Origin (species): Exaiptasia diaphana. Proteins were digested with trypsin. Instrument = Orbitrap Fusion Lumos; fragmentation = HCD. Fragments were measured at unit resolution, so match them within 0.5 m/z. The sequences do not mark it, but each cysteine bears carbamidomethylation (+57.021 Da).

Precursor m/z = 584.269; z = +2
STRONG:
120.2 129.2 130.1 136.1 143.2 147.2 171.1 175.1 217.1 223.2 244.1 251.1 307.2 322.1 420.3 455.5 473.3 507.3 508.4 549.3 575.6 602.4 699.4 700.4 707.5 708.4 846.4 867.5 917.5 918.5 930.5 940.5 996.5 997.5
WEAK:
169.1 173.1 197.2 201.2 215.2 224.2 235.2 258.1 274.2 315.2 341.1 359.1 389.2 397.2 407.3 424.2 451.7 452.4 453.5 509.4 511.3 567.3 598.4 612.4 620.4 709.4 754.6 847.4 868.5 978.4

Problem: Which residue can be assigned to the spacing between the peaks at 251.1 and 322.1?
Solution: The peaks are 71.0 apart, matching alanine (A) with residue mass 71.0.

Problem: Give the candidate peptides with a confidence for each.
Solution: SYAFSTSNYK (prob. 0.99)

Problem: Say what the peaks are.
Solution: 120.2 [imm(F)], 129.2 [y1-H2O], 136.1 [imm(Y)], 147.2 [y1], 223.2 [a2], 251.1 [b2], 322.1 [b3], 407.3 [y3-NH3], 424.2 [y3], 511.3 [y4], 575.6 [precursor-H2O²⁺], 612.4 [y5], 699.4 [y6], 700.4 [y6 isotope], 846.4 [y7], 847.4 [y7 isotope], 917.5 [y8], 918.5 [y8 isotope]

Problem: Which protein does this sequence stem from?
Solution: Actin-interacting protein 1 (A0A913X0L7), residues 513 to 522.